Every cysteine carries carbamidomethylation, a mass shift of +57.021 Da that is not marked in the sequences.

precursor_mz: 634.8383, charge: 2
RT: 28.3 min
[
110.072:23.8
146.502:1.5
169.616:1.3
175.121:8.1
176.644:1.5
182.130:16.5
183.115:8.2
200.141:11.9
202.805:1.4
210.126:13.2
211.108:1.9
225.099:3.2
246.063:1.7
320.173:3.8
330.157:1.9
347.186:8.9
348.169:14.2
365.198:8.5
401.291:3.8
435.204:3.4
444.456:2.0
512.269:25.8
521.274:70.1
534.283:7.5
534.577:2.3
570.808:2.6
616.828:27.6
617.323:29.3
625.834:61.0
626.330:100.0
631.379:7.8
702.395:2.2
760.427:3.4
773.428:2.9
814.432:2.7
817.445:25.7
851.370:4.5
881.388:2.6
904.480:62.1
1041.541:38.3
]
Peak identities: 175.121 y1+, 401.291 y3+, 631.379 y5+, 760.427 y6+, 817.445 y7+, 904.480 y8+, 1041.541 y9+, 521.274 y9++, 570.808 y10++, 365.198 b3+, 512.269 y9-H2O++, 210.126 b2-H2O+, 211.108 b2-NH3+, 347.186 b3-H2O+, 348.169 b3-NH3+, 435.204 b4-NH3+, 851.370 b8-NH3+, 200.141 a2+, 625.834 precursor-H2O++, 626.330 precursor-NH3++, 225.099 int(HS), 110.072 imm(H)
Proposed peptide: QVHSGETEILR
Chance of being right: 99%
Close rivals: n/a
Modified residues: none | Chemical formula: C53H89N17O19 | Explained intensity: 81% | Bond coverage: 8 of 10 | Precursor neutral mass: 1267.662 Da | Residues the ladder does not order: T7-E8

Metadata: Source organism: Homo sapiens. The fragments were produced by HCD.